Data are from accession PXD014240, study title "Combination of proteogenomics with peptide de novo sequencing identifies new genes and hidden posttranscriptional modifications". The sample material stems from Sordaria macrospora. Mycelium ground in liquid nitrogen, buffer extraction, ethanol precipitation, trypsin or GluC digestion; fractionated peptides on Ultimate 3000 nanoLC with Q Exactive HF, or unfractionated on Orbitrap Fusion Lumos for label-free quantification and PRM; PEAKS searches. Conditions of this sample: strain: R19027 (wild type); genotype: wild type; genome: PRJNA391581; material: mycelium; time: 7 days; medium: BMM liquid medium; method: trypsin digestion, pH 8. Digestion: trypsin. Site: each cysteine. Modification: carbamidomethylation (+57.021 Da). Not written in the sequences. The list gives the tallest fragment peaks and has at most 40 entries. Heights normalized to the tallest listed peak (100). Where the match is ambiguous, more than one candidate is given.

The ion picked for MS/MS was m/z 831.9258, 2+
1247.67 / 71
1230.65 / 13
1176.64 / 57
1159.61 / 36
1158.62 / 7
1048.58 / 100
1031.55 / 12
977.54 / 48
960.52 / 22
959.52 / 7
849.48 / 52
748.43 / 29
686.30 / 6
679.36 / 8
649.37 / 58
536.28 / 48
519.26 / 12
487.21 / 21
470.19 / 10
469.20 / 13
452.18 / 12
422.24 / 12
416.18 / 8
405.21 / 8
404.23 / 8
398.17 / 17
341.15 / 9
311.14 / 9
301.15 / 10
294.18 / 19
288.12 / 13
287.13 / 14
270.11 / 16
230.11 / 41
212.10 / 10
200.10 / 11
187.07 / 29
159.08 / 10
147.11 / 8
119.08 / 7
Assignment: GETQAQAQTVLNQFK [99%]
Molecular formula: C71H115N21O25
Calculated mass: 1661.8373 Da
Precursor error: -0.2 ppm
Share of listed intensity explained: 94%
Backbone bonds with an ion: 13 of 14
Precursor neutral mass: 1661.837 Da
Annotated peaks: 147.11: y1, 159.08: a2, 187.07: b2, 200.10: int. QA, 212.10: int. TQ-H2O, 230.11: int. TQ, 270.11: b3-H2O, 288.12: b3, 294.18: y2, 301.15: int. TQA, 398.17: b4-H2O, 404.23: y3-H2O, 405.21: y3-NH3, 416.18: b4, 422.24: y3, 469.20: b5-H2O, 470.19: b5-NH3, 487.21: b5, 519.26: y4-NH3, 536.28: y4, 649.37: y5, 679.36: y12-H2O^2+, 686.30: b7, 748.43: y6, 849.48: y7, 959.52: y8-H2O, 960.52: y8-NH3, 977.54: y8, 1031.55: y9-NH3, 1048.58: y9, 1158.62: y10-H2O, 1159.61: y10-NH3, 1176.64: y10, 1230.65: y11-NH3, 1247.67: y11